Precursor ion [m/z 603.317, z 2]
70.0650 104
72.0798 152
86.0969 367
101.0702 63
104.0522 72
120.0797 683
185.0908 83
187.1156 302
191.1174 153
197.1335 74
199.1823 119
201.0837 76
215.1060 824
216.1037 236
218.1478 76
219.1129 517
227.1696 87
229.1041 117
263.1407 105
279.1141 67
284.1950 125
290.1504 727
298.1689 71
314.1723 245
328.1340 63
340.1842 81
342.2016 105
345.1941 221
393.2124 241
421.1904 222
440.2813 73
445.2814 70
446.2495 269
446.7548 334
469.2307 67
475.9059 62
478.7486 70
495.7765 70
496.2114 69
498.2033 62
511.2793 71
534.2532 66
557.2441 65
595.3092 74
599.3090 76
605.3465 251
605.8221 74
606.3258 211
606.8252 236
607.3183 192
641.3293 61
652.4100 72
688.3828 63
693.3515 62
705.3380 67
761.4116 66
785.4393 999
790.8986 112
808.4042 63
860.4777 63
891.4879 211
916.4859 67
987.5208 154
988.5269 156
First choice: FAAMPIEEVAK
Estimated confidence: 45%
Runners-up: FAAMPLEEVAK, probability 45%
Marked peaks under the best match: 70.0650 -> imm(P), 72.0798 -> imm(V), 86.0969 -> imm(L/I), 104.0522 -> imm(M), 120.0797 -> imm(F), 191.1174 -> a2, 218.1478 -> y2, 219.1129 -> b2, 290.1504 -> b3, 340.1842 -> internal PIE, 421.1904 -> b4, 469.2307 -> internal PIEE, 688.3828 -> y6, 785.4393 -> y7, 916.4859 -> y8, 987.5208 -> y9, 988.5269 -> y9 13C

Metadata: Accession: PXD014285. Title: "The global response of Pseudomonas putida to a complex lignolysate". Derived from Pseudomonas putida KT2440. Sample details: strain: KT2440; material: cell pellet; time: 10 hours. Digest: trypsin. For these measurements the instrument was 6550 iFunnel Q-TOF LC/MS.